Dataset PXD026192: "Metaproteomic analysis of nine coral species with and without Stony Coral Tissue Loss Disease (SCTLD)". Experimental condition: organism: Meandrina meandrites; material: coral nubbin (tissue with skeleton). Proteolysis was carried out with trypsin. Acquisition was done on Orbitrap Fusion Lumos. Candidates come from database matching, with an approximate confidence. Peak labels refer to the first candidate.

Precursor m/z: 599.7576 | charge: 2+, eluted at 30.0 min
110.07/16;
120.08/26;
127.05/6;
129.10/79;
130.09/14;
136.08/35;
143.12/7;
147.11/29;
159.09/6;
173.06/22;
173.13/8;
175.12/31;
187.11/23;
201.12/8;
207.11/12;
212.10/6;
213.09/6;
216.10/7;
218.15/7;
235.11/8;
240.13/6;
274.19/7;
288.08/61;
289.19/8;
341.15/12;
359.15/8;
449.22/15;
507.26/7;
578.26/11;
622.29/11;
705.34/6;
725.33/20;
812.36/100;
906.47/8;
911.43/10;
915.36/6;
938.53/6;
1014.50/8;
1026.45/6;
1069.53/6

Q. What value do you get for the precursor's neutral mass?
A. Result 1197.501 Da; calc: (m/z − 1.00728) × 2.

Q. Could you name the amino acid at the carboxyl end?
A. The residue is lysine (K).

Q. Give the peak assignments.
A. 147.11 y1 | 218.15 y2 | 289.19 y3 | 449.22 y4 | 578.26 y5 | 725.33 y6 | 812.36 y7 | 911.43 y8 | 1026.45 y9 | 173.06 b2 | 288.08 b3 | 129.10 y1-18 | 130.09 y1-17 | 201.12 y2-17 | 187.11 VS internal | 207.11 SF-28 internal | 235.11 SF internal | 120.08 F immonium

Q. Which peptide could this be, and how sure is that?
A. GDDVSFEC[Carbamidomethyl]AAK
Confidence: 99%

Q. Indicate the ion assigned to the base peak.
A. m/z 812.36: y7, the last 7 residues (SFECAAK), charge 1+.

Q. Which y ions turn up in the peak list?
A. y1, y2, y3, y4, y5, y6, y7, y8 and y9.

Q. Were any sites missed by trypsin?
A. None.

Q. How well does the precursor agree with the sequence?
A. Calculated m/z: 599.7559; error: +2.9 ppm.